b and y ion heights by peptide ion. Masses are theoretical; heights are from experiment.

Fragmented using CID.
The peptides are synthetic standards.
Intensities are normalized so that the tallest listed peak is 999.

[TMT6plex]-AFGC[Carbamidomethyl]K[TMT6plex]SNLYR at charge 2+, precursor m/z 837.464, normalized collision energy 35
[668.876:999] b8++
[1499.808:979] b9
[750.408:939] b9++
[687.364:889] y9++
[1373.720:769] y9
[1226.651:669] y8
[652.341:350] y5
[301.207:310] b1
[612.334:300] b7++
[1336.745:290] b8
[448.276:270] b2
[613.829:190] y8++
[1022.586:190] b5
[1169.630:180] y7
[565.309:170] y4
[665.328:150] b4
[1009.599:150] y6
[1223.661:150] b7
[505.297:130] b3
[1109.618:110] b6
[338.182:80] y2
[451.266:80] y3
[511.797:70] b5++
[555.312:70] b6++
[585.319:70] y7++

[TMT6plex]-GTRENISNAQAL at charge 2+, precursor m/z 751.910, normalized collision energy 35
[650.844:999] b10++
[686.363:549] b11++
[551.296:130] b8++
[586.815:80] b9++
[1172.622:50] b9
[673.383:40] b4
[900.510:40] b6
[1101.585:30] b8
[787.426:20] b5
[987.542:20] b7
[494.275:10] b7++
[544.340:10] b3
[1300.681:10] b10

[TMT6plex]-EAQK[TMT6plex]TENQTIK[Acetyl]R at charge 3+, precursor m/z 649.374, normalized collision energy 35
[886.501:999] b11++
[801.458:929] y6
[794.454:739] y11++
[573.332:500] b6++
[694.907:470] y9++
[744.907:400] b9++
[630.353:340] b7++
[458.309:310] y3
[559.356:260] y4
[359.213:210] b1
[508.811:180] b5++
[558.308:160] b3
[758.936:140] y10++
[1031.548:140] y8
[930.500:110] y7
[430.250:100] b2
[687.415:90] y5
[345.224:70] y2
[516.278:30] y8++
[915.566:30] b4
[229.658:20] y3++
[401.233:20] y6++
[465.754:20] y7++
[1016.614:20] b5
[344.211:10] y5++
[1145.657:10] b6
[1259.700:10] b7
[1388.806:10] y9
[1601.890:10] b10

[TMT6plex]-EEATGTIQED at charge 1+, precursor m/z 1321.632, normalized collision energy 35
[1188.595:999] b9
[1059.552:709] b8
[818.409:629] b6
[931.493:420] b7
[660.340:210] b4
[717.362:180] b5
[559.292:160] b3
[488.255:140] b2
[605.278:20] y5
[834.384:20] y8
[662.299:10] y6
[763.347:10] y7